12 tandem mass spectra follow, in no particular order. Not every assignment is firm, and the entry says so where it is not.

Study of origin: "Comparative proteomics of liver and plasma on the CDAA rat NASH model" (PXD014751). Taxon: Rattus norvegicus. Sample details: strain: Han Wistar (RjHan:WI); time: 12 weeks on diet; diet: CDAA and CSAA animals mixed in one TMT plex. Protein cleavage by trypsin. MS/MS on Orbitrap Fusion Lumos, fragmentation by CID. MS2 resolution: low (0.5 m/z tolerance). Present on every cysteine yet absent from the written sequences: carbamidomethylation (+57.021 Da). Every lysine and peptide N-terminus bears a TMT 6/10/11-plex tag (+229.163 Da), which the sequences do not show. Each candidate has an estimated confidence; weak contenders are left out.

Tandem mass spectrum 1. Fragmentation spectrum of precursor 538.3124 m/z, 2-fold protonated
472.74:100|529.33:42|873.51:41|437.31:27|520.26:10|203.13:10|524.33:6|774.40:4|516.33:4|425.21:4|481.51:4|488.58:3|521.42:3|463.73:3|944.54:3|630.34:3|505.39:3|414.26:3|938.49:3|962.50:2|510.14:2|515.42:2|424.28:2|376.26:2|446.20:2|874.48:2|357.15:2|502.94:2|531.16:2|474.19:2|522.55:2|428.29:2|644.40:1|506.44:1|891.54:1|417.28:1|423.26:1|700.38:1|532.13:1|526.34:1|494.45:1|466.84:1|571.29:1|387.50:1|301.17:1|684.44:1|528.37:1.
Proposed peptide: AISESGVAL
Posterior probability: 0.99
Chemical formula: C44[13C]4H83N10[15N]O16 | Calculated monoisotopic mass: 1074.6124 Da | Error: -2.0 ppm | Share of listed intensity explained: 34% | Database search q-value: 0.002
Peak assignments: 203.13: y2; 414.26: b2; 630.34: b4; 774.40: b6; 873.51: b7; 944.54: b8; 529.33: p-H2O 2+; 874.48: b7 isotope

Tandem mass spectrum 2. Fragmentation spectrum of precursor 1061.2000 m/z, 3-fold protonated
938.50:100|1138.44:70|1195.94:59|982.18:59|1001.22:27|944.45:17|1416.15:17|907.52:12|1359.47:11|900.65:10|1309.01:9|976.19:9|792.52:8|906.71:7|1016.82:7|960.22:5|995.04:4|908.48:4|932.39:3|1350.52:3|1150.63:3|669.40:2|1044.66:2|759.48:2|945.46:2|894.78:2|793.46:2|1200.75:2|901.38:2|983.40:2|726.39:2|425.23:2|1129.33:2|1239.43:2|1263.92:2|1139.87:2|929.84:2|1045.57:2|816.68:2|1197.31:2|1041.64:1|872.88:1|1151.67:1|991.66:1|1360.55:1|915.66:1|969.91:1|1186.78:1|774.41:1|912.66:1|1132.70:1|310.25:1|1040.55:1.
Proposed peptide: GTNTGVWVGVSGSEASEALSRDPETLLGY
Posterior probability: 0.90
Chemical formula: C135[13C]4H218N35[15N]O49 | Calculated monoisotopic mass: 3180.5778 Da | Error: +0.1 ppm | Share of listed intensity explained: 44% | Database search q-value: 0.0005 | Taxon: Rattus norvegicus
Peak assignments: 792.52: y7; 907.52: y8; 1150.63: y10; 759.48: b6; 1044.66: b8; 1200.75: b10; 960.22: b18 2+; 1016.82: b19 2+; 1138.44: b21 2+; 1195.94: b22 2+; 1309.01: b24 2+; 1359.47: b25 2+; 1416.15: b26 2+; 793.46: y7 isotope; 908.48: y8 isotope; 1045.57: b8 isotope; 1151.67: y10 isotope

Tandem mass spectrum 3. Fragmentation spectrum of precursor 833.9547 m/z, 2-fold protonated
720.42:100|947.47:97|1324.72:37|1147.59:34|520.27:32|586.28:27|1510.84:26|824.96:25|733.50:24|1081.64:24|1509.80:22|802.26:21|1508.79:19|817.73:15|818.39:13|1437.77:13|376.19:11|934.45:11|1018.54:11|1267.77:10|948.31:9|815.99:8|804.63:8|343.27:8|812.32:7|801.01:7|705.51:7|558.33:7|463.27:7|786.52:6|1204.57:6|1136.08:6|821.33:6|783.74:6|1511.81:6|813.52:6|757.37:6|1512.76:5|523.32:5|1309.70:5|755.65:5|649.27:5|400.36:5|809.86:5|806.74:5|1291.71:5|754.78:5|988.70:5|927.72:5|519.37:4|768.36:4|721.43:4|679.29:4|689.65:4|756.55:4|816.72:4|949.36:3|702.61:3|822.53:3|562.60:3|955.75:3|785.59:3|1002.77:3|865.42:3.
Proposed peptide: IGGEFVDAEGSK
Posterior probability: 0.99
Chemical formula: C68[13C]8H121N15[15N]2O24 | Calculated monoisotopic mass: 1665.8979 Da | Error: -1.9 ppm | Share of listed intensity explained: 65% | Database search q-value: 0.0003 | Taxon: Rattus norvegicus
Peak assignments: 376.19: y1; 463.27: y2; 520.27: y3; 649.27: y4; 720.42: y5; 934.45: y7; 1081.64: y8; 1267.77: y10; 1324.72: y11; 343.27: b1; 400.36: b2; 586.28: b4; 733.50: b5; 947.47: b7; 1018.54: b8; 1147.59: b9; 1204.57: b10; 1291.71: b11; 818.39: y6-NH3; 558.33: a4; 705.51: a5; 824.96: p-H2O 2+; 721.43: y5 isotope; 948.31: b7 isotope

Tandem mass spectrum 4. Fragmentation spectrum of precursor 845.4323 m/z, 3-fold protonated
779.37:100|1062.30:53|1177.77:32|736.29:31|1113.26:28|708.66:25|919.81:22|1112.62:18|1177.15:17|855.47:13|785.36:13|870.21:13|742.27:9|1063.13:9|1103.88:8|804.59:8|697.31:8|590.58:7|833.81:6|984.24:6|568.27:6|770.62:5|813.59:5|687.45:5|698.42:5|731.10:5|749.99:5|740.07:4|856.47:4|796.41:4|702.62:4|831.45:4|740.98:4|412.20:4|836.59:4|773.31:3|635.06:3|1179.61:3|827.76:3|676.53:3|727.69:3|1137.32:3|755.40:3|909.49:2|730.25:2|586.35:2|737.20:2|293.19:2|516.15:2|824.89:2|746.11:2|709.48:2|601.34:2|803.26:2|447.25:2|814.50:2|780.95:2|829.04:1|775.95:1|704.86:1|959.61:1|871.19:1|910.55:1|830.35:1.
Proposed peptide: ALGDTPAPNIDTTELVERTEY
Posterior probability: 0.99
Chemical formula: C107[13C]4H177N26[15N]O40 | Calculated monoisotopic mass: 2533.2751 Da | Error: +0.0 ppm | Share of listed intensity explained: 56% | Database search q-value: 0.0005
Peak assignments: 412.20: y3; 697.31: y5; 796.41: y6; 909.49: y7; 586.35: b4; 687.45: b5; 855.47: b7; 1179.61: b10; 590.58: b10 2+; 813.59: b14 2+; 870.21: b15 2+; 919.81: b16 2+; 984.24: b17 2+; 1062.30: b18 2+; 1112.62: b19 2+; 1177.15: b20 2+; 779.37: y6-NH3; 740.07: b13-H2O 2+; 804.59: b14-H2O 2+; 1103.88: b19-H2O 2+; 856.47: b7 isotope; 910.55: y7 isotope

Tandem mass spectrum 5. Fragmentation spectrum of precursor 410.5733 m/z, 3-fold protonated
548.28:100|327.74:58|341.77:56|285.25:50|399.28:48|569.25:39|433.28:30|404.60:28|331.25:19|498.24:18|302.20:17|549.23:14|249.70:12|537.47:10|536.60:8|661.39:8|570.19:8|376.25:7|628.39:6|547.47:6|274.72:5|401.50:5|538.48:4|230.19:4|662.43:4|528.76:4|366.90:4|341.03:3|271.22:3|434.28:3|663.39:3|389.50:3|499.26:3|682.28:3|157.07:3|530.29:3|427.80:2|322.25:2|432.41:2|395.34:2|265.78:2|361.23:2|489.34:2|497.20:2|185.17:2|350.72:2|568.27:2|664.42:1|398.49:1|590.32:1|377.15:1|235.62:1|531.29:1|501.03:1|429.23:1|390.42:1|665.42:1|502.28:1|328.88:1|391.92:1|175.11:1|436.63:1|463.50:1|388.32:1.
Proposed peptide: MHAIN(deam)GK
Posterior probability: 0.99
Chemical formula: C48[13C]8H94N12[15N]2O14S | Calculated monoisotopic mass: 1228.7004 Da | Error: -1.9 ppm | Share of listed intensity explained: 72% | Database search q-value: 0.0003
Peak assignments: 376.25: y1; 433.28: y2; 548.28: y3; 274.72: y3 2+; 661.39: y4; 331.25: y4 2+; 366.90: y5 2+; 498.24: b2; 249.70: b2 2+; 569.25: b3; 285.25: b3 2+; 682.28: b4; 341.77: b4 2+; 399.28: b5 2+; 427.80: b6 2+; 530.29: y3-H2O; 404.60: p-H2O 3+; 377.15: y1 isotope; 434.28: y2 isotope; 499.26: b2 isotope; 549.23: y3 isotope; 570.19: b3 isotope; 662.43: y4 isotope

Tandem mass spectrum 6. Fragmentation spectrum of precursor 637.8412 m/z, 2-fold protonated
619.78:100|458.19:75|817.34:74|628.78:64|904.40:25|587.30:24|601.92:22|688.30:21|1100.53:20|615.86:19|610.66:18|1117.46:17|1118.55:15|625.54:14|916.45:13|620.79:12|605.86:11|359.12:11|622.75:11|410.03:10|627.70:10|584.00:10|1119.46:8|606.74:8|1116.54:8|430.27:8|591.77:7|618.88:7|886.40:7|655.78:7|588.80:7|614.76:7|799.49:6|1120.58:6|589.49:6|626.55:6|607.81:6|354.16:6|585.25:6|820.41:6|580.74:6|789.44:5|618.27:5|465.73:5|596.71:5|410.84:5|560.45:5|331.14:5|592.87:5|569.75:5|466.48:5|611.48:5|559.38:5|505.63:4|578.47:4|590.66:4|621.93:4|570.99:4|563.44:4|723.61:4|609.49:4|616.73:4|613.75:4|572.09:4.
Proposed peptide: EVETESPVR
Posterior probability: 0.99
Chemical formula: C51[13C]4H92N13[15N]O20 | Calculated monoisotopic mass: 1273.6717 Da | Error: -3.0 ppm | Share of listed intensity explained: 43% | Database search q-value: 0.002 | Taxon: Rattus norvegicus
Peak assignments: 817.34: y7; 916.45: y8; 359.12: b1; 904.40: b6; 1100.53: b8; 354.16: y3-NH3; 886.40: b6-H2O; 331.14: a1; 430.27: a2; 559.38: a3; 458.19: y4 or b2; 587.30: b3 or y5; 688.30: y6 or b4; 628.78: p-H2O 2+

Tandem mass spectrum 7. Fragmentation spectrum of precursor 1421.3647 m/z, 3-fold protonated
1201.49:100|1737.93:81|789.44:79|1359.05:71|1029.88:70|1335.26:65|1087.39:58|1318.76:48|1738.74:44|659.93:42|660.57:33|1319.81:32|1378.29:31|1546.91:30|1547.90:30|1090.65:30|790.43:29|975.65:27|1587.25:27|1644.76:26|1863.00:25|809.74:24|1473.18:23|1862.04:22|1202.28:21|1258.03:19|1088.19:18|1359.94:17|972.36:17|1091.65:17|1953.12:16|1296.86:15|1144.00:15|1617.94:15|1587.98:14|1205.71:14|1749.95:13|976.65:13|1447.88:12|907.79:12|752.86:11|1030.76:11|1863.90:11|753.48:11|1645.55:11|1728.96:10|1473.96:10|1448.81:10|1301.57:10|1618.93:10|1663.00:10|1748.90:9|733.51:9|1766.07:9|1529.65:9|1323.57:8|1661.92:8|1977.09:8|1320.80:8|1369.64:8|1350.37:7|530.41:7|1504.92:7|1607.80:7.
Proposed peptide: EPW(diox)DGKDGELPVEDDIDLSDVELDDLEKDEL
Posterior probability: 0.80
Peak assignments: 733.51: y4; 975.65: y6; 1090.65: y7; 1205.71: y8; 1447.88: y10; 1546.91: y11; 1661.92: y12; 1748.90: y13; 1862.04: y14; 1977.09: y15; 1323.57: y21 2+; 789.44: b4; 1504.92: b9; 752.86: b9 2+; 1617.94: b10; 809.74: b10 2+; 907.79: b12 2+; 972.36: b13 2+; 1029.88: b14 2+; 1087.39: b15 2+; 1144.00: b16 2+; 1201.49: b17 2+; 1258.03: b18 2+; 1359.05: b20 2+; 1529.65: b23 2+; 1587.25: b24 2+; 659.93: b7 2+ or y9 2+; 1318.76: y9 or b7; 1473.18: y24 2+ or b22 2+; 1644.76: b25 2+ or y12-NH3; 790.43: b4 isotope; 976.65: y6 isotope; 1091.65: y7 isotope; 1448.81: y10 isotope; 1547.90: y11 isotope; 1618.93: b10 isotope; 1663.00: y12 isotope; 1863.00: y14 isotope

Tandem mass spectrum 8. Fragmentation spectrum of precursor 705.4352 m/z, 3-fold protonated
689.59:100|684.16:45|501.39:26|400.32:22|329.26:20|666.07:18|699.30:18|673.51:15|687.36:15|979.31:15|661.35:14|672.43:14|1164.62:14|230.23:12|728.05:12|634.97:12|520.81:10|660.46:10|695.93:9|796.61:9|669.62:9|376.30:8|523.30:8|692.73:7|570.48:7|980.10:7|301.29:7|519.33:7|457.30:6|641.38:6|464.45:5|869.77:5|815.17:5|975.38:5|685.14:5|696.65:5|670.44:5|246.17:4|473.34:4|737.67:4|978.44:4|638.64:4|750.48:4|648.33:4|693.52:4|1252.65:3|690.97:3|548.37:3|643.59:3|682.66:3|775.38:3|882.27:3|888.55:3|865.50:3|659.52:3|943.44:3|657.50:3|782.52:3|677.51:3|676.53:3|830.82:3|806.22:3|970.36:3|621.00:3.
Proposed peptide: KIQVLVEADHFK
Posterior probability: 0.99
Chemical formula: C90[13C]12H167N20[15N]3O24 | Calculated monoisotopic mass: 2113.2868 Da | Error: -1.4 ppm | Share of listed intensity explained: 17% | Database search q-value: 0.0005
Peak assignments: 376.30: y1; 523.30: y2; 660.46: y3; 775.38: y4; 975.38: y6; 464.45: b4 2+; 520.81: b5 2+; 570.48: b6 2+; 728.05: b9 2+; 796.61: b10 2+; 672.43: a2; 634.97: b7 2+ or y9-H2O 2+

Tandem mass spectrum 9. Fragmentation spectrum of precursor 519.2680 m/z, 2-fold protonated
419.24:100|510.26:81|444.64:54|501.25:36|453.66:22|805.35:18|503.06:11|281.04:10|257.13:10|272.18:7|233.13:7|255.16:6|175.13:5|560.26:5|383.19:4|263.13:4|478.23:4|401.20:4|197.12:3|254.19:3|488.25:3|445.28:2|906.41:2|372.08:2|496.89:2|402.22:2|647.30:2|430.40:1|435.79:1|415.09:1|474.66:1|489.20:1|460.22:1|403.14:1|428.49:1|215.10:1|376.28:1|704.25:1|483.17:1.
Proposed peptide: DGSASGTTL
Posterior probability: 0.95
Chemical formula: C39[13C]4H73N10[15N]O18 | Calculated monoisotopic mass: 1036.5240 Da | Error: -2.4 ppm | Share of listed intensity explained: 29% | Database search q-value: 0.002
Peak assignments: 233.13: y2; 478.23: y5; 402.22: b2; 560.26: b4; 647.30: b5; 805.35: b7; 906.41: b8; 460.22: y5-H2O; 510.26: p-H2O 2+

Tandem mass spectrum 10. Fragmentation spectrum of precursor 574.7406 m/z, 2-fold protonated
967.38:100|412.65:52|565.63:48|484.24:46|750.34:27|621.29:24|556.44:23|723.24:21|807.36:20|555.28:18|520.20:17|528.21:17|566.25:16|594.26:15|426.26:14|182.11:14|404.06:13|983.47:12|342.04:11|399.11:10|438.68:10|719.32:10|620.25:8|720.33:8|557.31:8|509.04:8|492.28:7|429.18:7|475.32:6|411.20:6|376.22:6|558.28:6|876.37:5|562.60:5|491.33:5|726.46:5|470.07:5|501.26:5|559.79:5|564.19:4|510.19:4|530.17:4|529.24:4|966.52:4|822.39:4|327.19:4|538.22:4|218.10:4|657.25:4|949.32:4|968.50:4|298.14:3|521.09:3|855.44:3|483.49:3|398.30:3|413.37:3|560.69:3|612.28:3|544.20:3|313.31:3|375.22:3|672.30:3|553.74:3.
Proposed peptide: DFEEGCY
Posterior probability: 0.98
Chemical formula: C47[13C]4H70N9[15N]O18S | Calculated monoisotopic mass: 1147.4695 Da | Error: -2.5 ppm | Share of listed intensity explained: 40% | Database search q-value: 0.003 | Taxon: Rattus norvegicus
Peak assignments: 182.11: y1; 342.04: y2; 399.11: y3; 528.21: y4; 657.25: y5; 492.28: b2; 621.29: b3; 750.34: b4; 807.36: b5; 967.38: b6; 949.32: b6-H2O; 565.63: p-H2O 2+; 529.24: y4 isotope; 968.50: b6 isotope

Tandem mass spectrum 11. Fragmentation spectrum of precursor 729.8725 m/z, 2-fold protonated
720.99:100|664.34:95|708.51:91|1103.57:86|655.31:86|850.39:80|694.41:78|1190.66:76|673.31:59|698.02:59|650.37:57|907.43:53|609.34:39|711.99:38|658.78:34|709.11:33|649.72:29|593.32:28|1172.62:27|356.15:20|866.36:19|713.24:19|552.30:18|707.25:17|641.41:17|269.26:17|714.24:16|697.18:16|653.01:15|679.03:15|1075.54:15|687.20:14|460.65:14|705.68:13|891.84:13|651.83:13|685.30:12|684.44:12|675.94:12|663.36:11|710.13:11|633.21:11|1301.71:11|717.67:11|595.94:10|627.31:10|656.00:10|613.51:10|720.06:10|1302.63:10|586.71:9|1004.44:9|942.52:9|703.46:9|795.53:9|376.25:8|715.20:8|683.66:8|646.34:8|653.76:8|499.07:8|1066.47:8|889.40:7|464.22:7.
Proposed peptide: YAEAGEGPVSHL
Posterior probability: 0.99
Chemical formula: C62[13C]4H100N15[15N]O21 | Calculated monoisotopic mass: 1457.7353 Da | Error: -3.4 ppm | Share of listed intensity explained: 43% | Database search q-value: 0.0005 | Taxon: Rattus norvegicus
Peak assignments: 269.26: y2; 356.15: y3; 552.30: y5; 609.34: y6; 795.53: y8; 866.36: y9; 1066.47: y11; 464.22: b2; 593.32: b3; 664.34: b4; 850.39: b6; 907.43: b7; 1004.44: b8; 1103.57: b9; 1190.66: b10; 646.34: b4-H2O; 889.40: b7-H2O; 1172.62: b10-H2O; 1075.54: a9; 720.99: p-H2O 2+

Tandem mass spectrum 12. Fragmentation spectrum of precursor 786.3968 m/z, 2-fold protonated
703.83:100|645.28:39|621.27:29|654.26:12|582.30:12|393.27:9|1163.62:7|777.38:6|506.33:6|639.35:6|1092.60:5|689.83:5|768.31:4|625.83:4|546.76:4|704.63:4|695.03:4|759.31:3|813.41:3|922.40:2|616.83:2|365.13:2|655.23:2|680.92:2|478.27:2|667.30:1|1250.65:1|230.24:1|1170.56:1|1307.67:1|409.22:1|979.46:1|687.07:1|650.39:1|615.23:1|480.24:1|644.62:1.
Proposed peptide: ANNTEYGLASGVF
Posterior probability: 0.90
Chemical formula: C67[13C]4H107N16[15N]O23 | Calculated monoisotopic mass: 1570.7830 Da | Error: -2.5 ppm | Share of listed intensity explained: 11% | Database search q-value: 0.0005 | Taxon: Rattus norvegicus
Peak assignments: 409.22: y4; 480.24: y5; 813.41: y8; 759.31: b5; 979.46: b7; 1092.60: b8; 1163.62: b9; 1250.65: b10; 1307.67: b11; 777.38: p-H2O 2+